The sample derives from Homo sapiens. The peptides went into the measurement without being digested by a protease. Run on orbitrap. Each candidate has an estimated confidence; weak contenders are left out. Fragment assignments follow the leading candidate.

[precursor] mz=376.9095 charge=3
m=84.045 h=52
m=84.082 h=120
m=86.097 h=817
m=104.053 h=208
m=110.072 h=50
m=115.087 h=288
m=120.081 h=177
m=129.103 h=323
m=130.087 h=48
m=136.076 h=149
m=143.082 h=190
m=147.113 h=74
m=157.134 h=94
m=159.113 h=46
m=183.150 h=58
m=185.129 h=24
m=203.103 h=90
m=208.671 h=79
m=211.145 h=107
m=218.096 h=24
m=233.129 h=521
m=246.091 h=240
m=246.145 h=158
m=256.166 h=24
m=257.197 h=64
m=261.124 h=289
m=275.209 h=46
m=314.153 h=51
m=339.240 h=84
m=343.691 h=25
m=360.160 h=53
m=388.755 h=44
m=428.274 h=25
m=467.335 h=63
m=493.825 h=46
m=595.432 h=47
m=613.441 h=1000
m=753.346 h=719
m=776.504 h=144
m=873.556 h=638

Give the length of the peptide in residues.
Number of residues: 10.

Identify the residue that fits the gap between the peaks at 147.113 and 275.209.
The separation is 128.096, consistent with lysine (K) at residue mass 128.095.

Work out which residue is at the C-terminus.
K = lysine.

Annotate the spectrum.
ion	m/z
Imm-K-NH3	84.08
Imm-L/I	86.10
a2	115.09
y1-H2O	129.10
y1-NH3	130.09
Imm-Y	136.08
b2	143.08
y1	147.11
internal AL-CO	157.13
internal LP-CO	183.15
internal AL	185.13
internal LP	211.15
internal PY-CO	233.13
b3	256.17
y2-H2O	257.20
internal PY	261.12
y2	275.21
internal PLK	339.24
y6 2+	388.76
internal PLKK	467.34
y8 2+	493.83
y5	613.44
y6	776.50
y7	873.56

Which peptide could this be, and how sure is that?
AALPYPLKKK
Conf.: 99%

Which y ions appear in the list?
y1, y2, y5, y6, y7 and y8.

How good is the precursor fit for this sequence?
0.0 ppm, based on a calculated m/z of 376.9095.

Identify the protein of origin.
Tissue-resident T-cell transcription regulator protein ZNF683 (ZNF683, Q8IZ20), residues 307 to 316.

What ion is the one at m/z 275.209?
m/z 275.209: y2, the last 2 residues (KK), charge 1+.